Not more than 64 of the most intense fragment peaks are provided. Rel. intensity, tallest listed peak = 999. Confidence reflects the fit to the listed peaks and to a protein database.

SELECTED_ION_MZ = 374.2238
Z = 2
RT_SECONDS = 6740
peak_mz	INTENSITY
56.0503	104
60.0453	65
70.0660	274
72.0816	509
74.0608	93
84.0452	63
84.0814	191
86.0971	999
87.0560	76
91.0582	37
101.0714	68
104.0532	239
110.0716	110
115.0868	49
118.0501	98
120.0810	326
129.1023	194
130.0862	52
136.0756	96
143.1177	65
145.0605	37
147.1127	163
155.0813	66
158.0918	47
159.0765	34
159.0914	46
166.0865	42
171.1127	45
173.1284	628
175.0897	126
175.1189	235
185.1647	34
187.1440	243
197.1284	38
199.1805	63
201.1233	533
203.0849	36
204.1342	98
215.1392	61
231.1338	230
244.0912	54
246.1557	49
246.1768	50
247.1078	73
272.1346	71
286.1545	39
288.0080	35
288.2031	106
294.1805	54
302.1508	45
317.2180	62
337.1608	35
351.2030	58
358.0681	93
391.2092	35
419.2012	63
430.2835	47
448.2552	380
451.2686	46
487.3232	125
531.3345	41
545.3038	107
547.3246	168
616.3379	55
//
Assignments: 147.1127 -> y1, 294.1805 -> y2, 351.2030 -> y3, 448.2552 -> y4, 547.3246 -> y5, 201.1233 -> b2, 129.1023 -> y1-H2O, 130.0862 -> y1-NH3, 60.0453 -> a1, 173.1284 -> a2, 155.0813 -> internal PG, 197.1284 -> internal VP, 302.1508 -> internal PGF, 70.0660 -> imm(P), 72.0816 -> imm(V), 84.0814 -> imm(K-NH3), 86.0971 -> imm(L/I), 120.0810 -> imm(F)
Candidate sequences:
#1 SLVPGFK | very high
Modifications: none; Formula: C36H58N8O9; Theoretical neutral mass: 746.4327 Da; Mass error: +0.5 ppm; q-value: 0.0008; Order not fixed by the main ion series: S1-L2

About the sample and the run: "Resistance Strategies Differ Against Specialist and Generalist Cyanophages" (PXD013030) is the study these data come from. Conditions of this sample: organism: Synechococcus; treatment: uninfected. Protein digestion was performed with trypsin. These are HCD spectra acquired on Q Exactive.